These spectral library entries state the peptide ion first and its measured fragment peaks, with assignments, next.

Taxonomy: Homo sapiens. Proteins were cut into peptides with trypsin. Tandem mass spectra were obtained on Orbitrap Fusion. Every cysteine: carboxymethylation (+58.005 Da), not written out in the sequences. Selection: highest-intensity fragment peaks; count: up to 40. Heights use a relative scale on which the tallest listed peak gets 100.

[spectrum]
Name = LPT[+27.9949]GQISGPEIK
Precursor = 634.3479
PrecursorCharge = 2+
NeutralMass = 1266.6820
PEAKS
1154.614 = 13 (y(11)), 1057.552 = 14 (y(10)), 1039.538 = 21 (y(10)-H2O), 1032.595 = 30,
968.596 = 28, 936.587 = 15, 935.584 = 14, 929.521 = 13 (y(9) M+1),
928.517 = 12 (y(9)), 919.504 = 29, 855.511 = 22, 848.404 = 13,
834.485 = 15, 743.434 = 16 (y(7)), 630.351 = 31 (y(6)), 606.375 = 12,
603.730 = 14, 577.811 = 44 (y(11) 2+), 535.301 = 38, 525.273 = 15 (b(5)),
516.819 = 31, 481.916 = 13, 481.842 = 14, 350.222 = 31,
337.125 = 14, 302.099 = 15, 260.198 = 19 (y(2)), 237.135 = 57,
227.103 = 12, 220.108 = 17, 211.144 = 13 (b(2)), 187.109 = 12,
175.120 = 14, 173.469 = 100, 166.061 = 19, 147.113 = 26 (y(1)),
136.076 = 12, 130.087 = 18 (y(1)-NH3), 129.102 = 45 (y(1)-H2O), 110.071 = 19
Confidence: probable, 90%